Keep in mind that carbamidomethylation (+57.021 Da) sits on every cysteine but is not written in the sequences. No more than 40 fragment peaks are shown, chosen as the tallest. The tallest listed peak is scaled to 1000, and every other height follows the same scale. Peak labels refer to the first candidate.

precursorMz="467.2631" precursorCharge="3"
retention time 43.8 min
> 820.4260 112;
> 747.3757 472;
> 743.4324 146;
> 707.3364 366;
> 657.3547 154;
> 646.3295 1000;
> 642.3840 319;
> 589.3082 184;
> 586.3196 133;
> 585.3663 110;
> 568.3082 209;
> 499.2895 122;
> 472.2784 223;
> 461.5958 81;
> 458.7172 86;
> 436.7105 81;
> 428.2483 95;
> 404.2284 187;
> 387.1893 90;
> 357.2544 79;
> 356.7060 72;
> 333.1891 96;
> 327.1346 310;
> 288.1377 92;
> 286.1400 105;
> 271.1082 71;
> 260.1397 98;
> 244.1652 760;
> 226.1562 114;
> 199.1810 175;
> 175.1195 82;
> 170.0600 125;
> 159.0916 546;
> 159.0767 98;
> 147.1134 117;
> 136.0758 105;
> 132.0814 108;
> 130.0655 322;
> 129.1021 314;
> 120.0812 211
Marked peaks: y1 +K = 147.1134, y2 +P = 244.1652, y3 +I = 357.2544, y4 +D = 472.2784, y5 +L = 585.3663, y6 +G = 642.3840, y7 +T = 743.4324, b4 = 428.2483, b5 +A = 499.2895, b6 +S = 586.3196, b7 +A = 657.3547, y1-18 = 129.1021, y2-18 = 226.1562, b6-18 = 568.3082, prec-17^3 = 461.5958, int GLD = 286.1400, int TGLD = 387.1893
Proposed sequence: KLDAASATGLDIPK (prob. 99%)
Modifications: none | Elemental formula: C61H106N16O21 | Intensity explained: 39% | Backbone bonds with an ion: 10 of 13 | Measured neutral mass: 1398.767 Da

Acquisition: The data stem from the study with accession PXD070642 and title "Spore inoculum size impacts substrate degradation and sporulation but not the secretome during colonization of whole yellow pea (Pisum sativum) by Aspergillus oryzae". Organisms in this study: Lathyrus oleraceus and Aspergillus oryzae RIB40. Sample details: material: aqueous extract of colonized pea; time: 7 days; medium: whole yellow pea (solid-state fermentation). The proteins were cleaved with trypsin. MS used: Orbitrap Exploris 480.